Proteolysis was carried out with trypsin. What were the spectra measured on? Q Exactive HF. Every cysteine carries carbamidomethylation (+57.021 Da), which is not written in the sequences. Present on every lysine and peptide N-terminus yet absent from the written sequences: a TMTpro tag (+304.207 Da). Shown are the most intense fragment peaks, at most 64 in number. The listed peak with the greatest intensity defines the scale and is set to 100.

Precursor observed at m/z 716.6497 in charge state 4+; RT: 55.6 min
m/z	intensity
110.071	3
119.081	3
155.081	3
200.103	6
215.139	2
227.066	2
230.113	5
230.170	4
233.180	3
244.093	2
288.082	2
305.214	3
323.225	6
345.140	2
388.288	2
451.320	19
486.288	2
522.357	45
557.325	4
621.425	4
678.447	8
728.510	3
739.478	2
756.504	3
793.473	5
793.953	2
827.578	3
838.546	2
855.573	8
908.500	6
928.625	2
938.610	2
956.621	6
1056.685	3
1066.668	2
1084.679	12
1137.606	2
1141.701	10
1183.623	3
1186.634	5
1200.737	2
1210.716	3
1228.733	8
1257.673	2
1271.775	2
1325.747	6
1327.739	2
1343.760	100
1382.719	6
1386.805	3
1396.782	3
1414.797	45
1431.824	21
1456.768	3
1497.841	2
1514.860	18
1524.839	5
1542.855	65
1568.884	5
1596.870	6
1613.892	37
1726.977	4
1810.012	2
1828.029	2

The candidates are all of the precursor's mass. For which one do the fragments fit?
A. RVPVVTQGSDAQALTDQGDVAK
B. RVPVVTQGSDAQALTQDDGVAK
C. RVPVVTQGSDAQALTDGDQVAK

B
Matched b and y ions stand at 17 for A, 19 for B and 16 for C.

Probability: 99%
Matched peaks:
200.10 internal AQ
215.14 internal LT
230.11 internal TQ
244.09 internal QD
288.08 internal DDG
305.21 whole tag
345.14 internal TQD
451.32 y1
522.36 y2
621.43 y3
678.45 y4
728.51 a4
739.48 b4-NH3
756.50 b4
793.47 y5
827.58 a5
838.55 b5-NH3
855.57 b5
908.50 y6
928.63 a6
938.61 b6-H2O
956.62 b6
1056.69 a7
1066.67 b7-H2O
1084.68 b7
1137.61 y8
1141.70 b8
1200.74 a9
1210.72 b9-H2O
1228.73 b9
1325.75 b10-H2O
1343.76 b10
1386.81 a11
1396.78 b11-H2O
1414.80 b11
1514.86 a12
1524.84 b12-H2O
1542.86 b12
1596.87 b13-NH3
1613.89 b13
1726.98 b14
1810.01 b15-H2O
1828.03 b15